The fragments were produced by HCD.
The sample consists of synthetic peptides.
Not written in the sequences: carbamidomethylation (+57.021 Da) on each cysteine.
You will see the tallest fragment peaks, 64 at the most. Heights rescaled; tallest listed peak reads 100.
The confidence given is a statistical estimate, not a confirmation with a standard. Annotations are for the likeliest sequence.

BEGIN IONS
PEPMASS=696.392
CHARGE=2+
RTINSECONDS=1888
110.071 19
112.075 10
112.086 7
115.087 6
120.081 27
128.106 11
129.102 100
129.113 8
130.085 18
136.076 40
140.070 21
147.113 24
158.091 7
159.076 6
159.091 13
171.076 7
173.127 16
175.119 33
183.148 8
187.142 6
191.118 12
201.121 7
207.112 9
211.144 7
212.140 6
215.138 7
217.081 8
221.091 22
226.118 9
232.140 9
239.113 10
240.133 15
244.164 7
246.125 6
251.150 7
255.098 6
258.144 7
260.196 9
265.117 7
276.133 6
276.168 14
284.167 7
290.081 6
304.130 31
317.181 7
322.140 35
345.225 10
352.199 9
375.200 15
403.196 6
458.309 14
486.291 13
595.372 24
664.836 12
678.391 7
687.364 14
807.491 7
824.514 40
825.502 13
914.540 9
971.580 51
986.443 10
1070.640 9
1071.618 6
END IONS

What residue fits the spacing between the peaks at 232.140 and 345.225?
Between the peaks lies a gap of 113.085, matching leucine or isoleucine (L/I), for which the residue mass is 113.084.

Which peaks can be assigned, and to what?
110.071 imm. H | 112.086 imm. R-17 | 120.081 imm. F | 129.113 imm. R | 136.076 imm. Y | 158.091 y1-17 | 159.076 internal GT | 173.127 internal TV-28 | 175.119 y1 | 201.121 internal TV | 221.091 b2 | 232.140 y2 | 239.113 internal TH | 240.133 internal GTV-18 | 251.150 internal HL | 258.144 internal GTV | 276.168 internal FK | 304.130 b3-18 | 322.140 b3 | 345.225 y3 | 352.199 internal THL | 403.196 b4-18 | 458.309 y4 | 486.291 y8^2 | 595.372 y5 | 807.491 y7-17 | 824.514 y7 | 971.580 y8 | 1070.640 y9

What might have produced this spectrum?
YGTVFKTHLLGR, near certain

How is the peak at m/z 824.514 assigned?
m/z: 824.514 | Ion: y7 | Description: the last 7 residues (KTHLLGR), charge 1+

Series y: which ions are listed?
y1, y2, y3, y4, y5, y7, y8 and y9.

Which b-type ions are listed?
b2 and b3.